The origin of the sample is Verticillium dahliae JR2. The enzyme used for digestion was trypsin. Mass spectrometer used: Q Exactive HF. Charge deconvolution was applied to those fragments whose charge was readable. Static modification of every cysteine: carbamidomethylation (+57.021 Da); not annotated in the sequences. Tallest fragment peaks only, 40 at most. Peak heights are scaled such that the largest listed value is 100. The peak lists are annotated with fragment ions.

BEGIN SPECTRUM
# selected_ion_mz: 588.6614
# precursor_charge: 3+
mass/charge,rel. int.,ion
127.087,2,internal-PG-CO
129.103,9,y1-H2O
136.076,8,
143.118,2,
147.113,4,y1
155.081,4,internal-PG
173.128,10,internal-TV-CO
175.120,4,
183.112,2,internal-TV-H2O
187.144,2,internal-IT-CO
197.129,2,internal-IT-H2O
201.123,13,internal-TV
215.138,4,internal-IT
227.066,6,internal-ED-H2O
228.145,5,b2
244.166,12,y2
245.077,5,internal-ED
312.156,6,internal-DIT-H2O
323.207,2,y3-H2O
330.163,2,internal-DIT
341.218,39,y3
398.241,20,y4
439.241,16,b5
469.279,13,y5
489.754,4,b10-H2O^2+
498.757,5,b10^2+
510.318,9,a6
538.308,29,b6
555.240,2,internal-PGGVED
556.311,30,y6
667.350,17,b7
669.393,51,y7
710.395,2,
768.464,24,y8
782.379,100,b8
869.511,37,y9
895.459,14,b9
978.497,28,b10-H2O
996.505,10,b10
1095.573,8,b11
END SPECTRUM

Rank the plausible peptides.
1) RAPGGVEDITVISAGPPK, confident, 99%